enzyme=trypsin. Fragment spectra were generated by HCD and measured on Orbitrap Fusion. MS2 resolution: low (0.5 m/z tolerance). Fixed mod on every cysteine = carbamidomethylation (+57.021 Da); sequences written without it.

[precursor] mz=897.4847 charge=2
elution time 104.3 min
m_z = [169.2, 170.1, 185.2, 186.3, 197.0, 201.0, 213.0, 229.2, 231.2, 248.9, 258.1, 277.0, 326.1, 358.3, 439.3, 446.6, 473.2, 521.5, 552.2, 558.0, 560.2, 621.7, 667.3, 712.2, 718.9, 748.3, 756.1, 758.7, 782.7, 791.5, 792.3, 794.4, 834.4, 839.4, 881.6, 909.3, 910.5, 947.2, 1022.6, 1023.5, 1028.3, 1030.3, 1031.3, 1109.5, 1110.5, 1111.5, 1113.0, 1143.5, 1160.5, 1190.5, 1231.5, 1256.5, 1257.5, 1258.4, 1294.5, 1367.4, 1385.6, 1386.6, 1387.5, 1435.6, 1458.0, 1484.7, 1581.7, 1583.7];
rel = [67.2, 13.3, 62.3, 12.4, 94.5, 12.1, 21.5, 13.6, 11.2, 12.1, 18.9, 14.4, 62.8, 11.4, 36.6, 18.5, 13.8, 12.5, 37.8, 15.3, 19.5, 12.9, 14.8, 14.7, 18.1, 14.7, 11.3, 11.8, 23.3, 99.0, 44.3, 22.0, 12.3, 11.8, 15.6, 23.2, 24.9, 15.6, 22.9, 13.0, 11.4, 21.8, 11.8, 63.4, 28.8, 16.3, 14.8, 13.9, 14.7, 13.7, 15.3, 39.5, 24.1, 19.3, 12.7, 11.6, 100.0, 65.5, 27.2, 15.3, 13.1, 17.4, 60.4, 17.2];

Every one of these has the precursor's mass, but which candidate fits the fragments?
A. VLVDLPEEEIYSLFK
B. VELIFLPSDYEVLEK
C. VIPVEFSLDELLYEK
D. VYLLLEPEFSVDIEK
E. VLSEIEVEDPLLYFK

Choice C, VIPVEFSLDELLYEK. The number of matched b and y ions is 6 for A, 1 for B, 12 for C, 0 for D and 5 for E.

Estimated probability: 0.99
Peak labels: 185.2 = a2, 213.0 = b2, 258.1 = y2-H2O, 439.3 = y3, 552.2 = y4, 667.3 = b6-H2O, 791.5 = y13++, 794.4 = y6, 909.3 = y7, 1022.6 = y8, 1023.5 = y8 M+1, 1109.5 = y9, 1110.5 = y9 M+1, 1256.5 = y10, 1257.5 = y10 M+1, 1385.6 = y11, 1386.6 = y11 M+1, 1484.7 = y12, 1581.7 = y13